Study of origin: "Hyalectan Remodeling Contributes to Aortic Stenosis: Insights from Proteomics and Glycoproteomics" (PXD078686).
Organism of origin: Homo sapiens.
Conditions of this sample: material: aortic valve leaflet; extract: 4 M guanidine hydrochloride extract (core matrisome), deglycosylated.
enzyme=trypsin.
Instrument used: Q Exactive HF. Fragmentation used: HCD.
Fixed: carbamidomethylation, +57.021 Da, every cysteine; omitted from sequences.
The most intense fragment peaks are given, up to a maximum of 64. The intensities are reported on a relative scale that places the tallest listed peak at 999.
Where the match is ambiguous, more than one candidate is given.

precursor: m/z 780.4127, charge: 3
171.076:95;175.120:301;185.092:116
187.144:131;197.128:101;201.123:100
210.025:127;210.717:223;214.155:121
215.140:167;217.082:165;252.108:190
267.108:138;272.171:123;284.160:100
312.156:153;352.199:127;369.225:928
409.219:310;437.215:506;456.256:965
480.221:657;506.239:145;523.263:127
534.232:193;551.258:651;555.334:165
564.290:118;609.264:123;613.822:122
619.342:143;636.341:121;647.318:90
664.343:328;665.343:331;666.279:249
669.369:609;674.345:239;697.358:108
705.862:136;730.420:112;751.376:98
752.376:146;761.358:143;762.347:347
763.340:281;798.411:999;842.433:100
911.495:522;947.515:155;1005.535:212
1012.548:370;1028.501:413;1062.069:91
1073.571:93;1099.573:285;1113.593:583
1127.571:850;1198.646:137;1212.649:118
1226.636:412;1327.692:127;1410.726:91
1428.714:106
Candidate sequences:
1. DTLTSRPAQ(deam)GVVTTLENVSPPR 95%
PTMs: deamidation on Q9
Calculated mass: 2338.2129 Da
Mass error: +1.5 ppm
Cleavages seen: 15 of 21
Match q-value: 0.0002
From protein: Fibronectin (FN1, P02751)
Protein positions: 1888-1909
What each peak is:
- 175.120: y1
- 185.092: int. SP
- 187.144: int. TL-CO
- 197.128: int. TL-H2O
- 201.123: int. VT
- 215.140: int. TL
- 217.082: b2
- 272.171: y2
- 284.160: int. VSP
- 312.156: b3-H2O
- 352.199: y3-NH3
- 369.225: y3
- 456.256: y4
- 506.239: b10-NH3^2
- 564.290: b11^2
- 613.822: b12^2
- 664.343: b13^2
- 669.369: y6
- 674.345: b6
- 705.862: b14-H2O^2
- 798.411: y7
- 842.433: b8
- 911.495: y8
- 1005.535: y19^2
- 1012.548: y9
- 1028.501: b10
- 1062.069: y20^2
- 1099.573: a11
- 1113.593: y10
- 1127.571: b11
- 1198.646: a12
- 1212.649: y11
- 1226.636: b12
- 1327.692: b13
- 1410.726: b14-H2O